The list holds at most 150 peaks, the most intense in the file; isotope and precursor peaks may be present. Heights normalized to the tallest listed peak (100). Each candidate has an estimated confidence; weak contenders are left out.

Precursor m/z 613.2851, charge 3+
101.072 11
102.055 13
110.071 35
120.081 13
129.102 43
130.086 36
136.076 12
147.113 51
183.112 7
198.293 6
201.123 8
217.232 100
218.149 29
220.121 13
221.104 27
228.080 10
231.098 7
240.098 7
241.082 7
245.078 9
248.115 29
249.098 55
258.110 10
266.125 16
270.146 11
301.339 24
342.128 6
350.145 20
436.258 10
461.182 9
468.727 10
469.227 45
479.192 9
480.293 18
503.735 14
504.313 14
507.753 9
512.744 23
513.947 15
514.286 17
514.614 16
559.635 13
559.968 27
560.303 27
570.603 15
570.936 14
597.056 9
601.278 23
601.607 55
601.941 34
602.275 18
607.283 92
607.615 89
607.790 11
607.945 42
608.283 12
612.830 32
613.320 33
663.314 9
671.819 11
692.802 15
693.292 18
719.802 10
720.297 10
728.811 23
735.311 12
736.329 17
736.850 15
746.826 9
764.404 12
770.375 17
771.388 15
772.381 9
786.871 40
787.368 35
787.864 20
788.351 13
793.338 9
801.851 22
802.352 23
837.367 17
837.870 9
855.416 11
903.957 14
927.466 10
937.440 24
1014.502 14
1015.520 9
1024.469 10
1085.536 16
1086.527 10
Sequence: QHTEQEASYGRDAFAK, near certain, 99%
Molecular formula: C78H116N24O28
Matched intensity: 53%
Observed mass: 1836.833 Da
Residues whose order the peaks leave open: T3-E4, Q5-E6, G10-D12
Peak annotations: 101.07 is a1; 102.06 is immonium E; 110.07 is immonium H; 120.08 is immonium F; 129.10 is y1-18; 130.09 is y1-17; 136.08 is immonium Y; 147.11 is y1; 183.11 is y3^2; 201.12 is y2-17; 218.15 is y2; 231.10 is internal-TE; 240.10 is b4-17^2; 248.12 is b2-18; 249.10 is b2-17; 258.11 is internal-EQ; 266.13 is b2; 350.15 is b3-17; 436.26 is y4; 479.19 is b4-17; 507.75 is y9^2; 570.60 is y15^3; 570.94 is y15^3 M+1; 607.28 is precursor-18^3; 607.62 is precursor-18^3 M+1; 607.95 is precursor-18^3 M+2; 608.28 is precursor-18^3 M+3; 663.31 is y12-17^2; 671.82 is y12^2; 692.80 is b12-18^2; 693.29 is b12-17^2; 728.81 is b13-17^2; 735.31 is b6-18; 764.40 is y7; 786.87 is y14^2; 787.37 is y14^2 M+1; 787.86 is y14^2 M+2; 801.85 is b14-18^2; 802.35 is b14-18^2 M+1; 837.37 is b15-18^2; 837.87 is b15-18^2 M+1; 927.47 is y8; 1014.50 is y9; 1085.54 is y10

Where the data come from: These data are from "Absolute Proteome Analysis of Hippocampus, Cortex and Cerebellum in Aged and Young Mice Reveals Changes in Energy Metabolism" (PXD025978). Source species: Mus musculus. Sample details: strain: C57BL/10J; extract: SDS lysate, MED FASP LysC and trypsin digest. Enzyme: trypsin. Peptides were fragmented with HCD and the spectra were recorded on Q Exactive HF.